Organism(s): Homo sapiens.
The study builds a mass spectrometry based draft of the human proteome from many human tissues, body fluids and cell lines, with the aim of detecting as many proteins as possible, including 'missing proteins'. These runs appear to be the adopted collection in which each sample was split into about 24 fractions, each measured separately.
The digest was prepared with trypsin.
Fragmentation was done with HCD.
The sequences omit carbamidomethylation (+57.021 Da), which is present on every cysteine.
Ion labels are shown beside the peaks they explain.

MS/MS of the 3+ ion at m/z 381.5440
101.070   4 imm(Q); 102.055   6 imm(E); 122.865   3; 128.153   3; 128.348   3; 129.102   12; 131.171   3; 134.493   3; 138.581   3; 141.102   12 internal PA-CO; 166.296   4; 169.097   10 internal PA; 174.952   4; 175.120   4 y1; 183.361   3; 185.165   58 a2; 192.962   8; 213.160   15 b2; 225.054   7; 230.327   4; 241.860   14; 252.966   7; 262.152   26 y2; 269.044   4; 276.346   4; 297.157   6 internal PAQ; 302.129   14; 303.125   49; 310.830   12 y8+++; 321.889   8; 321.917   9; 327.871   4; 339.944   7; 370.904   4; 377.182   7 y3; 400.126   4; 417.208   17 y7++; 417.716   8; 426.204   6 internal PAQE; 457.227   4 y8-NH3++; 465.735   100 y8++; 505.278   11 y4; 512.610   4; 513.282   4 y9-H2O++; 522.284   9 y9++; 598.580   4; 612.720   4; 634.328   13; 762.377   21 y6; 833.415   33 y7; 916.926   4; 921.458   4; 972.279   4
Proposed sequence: VLPAQEKN[+0.9840]SR
Confidence: secure, 99%
PTMs: deamidation on N8
Calculated monoisotopic mass: 1141.6091 Da
Intensity explained: 61%
Bond coverage: 8 of 9
Residues whose order the peaks leave open: Q5-E6